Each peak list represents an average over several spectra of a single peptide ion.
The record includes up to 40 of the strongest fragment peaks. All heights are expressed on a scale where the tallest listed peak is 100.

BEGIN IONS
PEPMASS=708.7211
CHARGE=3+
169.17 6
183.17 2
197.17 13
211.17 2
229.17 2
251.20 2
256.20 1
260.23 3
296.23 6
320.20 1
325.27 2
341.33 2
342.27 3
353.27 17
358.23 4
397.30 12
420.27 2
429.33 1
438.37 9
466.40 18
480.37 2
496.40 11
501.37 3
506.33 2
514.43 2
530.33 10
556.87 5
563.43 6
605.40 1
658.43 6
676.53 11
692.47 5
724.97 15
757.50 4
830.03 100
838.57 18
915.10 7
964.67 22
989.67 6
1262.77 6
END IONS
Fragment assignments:
mz,ion
260.23,y2
397.30,y3
496.40,y4
838.57,y7
501.37,y8²⁺
724.97,y12²⁺
830.03,y14²⁺
915.10,y16²⁺
964.67,y17²⁺
197.17,b2
296.23,b3
353.27,b4
466.40,b5
563.43,b6
676.53,b7
989.67,b18²⁺
658.43,b7-H2O
692.47,b13-H2O²⁺
169.17,a2
325.27,a4
438.37,a5
Suggested sequence: PVVGIPLFGDQYDNIVHLK (prob. 0.99)
Modifications: none
Explained intensity: 84%

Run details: The sample material stems from Rattus norvegicus. Frag. method: CID. Expect fragment mass errors of up to 0.5 m/z.